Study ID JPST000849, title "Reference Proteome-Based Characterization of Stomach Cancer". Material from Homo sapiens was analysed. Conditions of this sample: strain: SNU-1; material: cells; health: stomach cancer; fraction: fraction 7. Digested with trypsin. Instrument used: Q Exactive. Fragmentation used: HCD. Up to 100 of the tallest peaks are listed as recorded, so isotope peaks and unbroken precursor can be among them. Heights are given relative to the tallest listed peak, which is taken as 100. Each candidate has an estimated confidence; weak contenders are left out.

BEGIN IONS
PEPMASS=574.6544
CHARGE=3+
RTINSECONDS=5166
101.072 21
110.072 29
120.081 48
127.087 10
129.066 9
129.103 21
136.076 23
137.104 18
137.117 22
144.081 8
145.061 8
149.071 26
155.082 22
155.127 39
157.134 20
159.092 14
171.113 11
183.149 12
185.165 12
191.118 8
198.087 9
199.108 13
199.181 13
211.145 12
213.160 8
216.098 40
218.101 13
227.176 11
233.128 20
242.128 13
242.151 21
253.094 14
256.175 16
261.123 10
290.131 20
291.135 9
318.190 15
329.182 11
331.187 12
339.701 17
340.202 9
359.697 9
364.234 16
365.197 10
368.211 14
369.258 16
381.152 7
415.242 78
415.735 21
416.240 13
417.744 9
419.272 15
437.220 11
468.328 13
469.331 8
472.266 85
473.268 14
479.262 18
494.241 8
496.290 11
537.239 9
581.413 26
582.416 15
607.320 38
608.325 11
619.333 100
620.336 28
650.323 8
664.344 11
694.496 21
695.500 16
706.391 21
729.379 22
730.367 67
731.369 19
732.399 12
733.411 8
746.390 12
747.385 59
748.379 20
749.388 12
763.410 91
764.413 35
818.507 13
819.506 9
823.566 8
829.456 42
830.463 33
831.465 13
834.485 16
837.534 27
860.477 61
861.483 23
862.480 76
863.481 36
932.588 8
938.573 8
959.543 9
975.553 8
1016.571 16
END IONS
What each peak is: 155.127 = y1 +K[+8.0142], 318.190 = y2 +Y, 415.242 = y3 +P, 472.266 = y4 +G, 619.333 = y5 +F, 747.385 = y6 +Q, 860.477 = y7 +I, 959.543 = y8 +V, 1016.571 = y9 +G, 227.176 = b2 +LL, 364.234 = b3 +H, 479.262 = b4 +D, 607.320 = b5 +Q, 706.391 = b6 +V, 763.410 = b7 +G, 862.480 = b8 +V, 975.553 = b9 +I, 137.117 = y1-H2O, 730.367 = y6-NH3, 746.390 = b7-NH3, 199.181 = a2, 834.485 = a8, 861.483 = precursor^2, 127.087 = int. GP-CO, 155.082 = int. GP, 185.165 = int. VI-CO, 213.160 = int. VI, 233.128 = int. PY-CO, 242.151 = int. IQ, 253.094 = int. HD, 261.123 = int. PY, 381.152 = int. HDQ, 101.072 = immonium Q, 110.072 = immonium H, 120.081 = immonium F, 136.076 = immonium Y, 473.268 = y4 iso1, 608.325 = b5 iso1, 620.336 = y5 iso1, 731.369 = y6-NH3 iso1, 764.413 = b7 iso1, 863.481 = b8 iso1
Top candidate: LLHDQVGVIQFGPYK[+8.0142]
Estimated probability: 99%
Modified residues: a heavy SILAC label on K15; Chemical formula: C75[13C]6H124N18[15N]2O21; Precursor error: +1.3 ppm; Matched intensity: 60%; Neutral mass: 1720.941 Da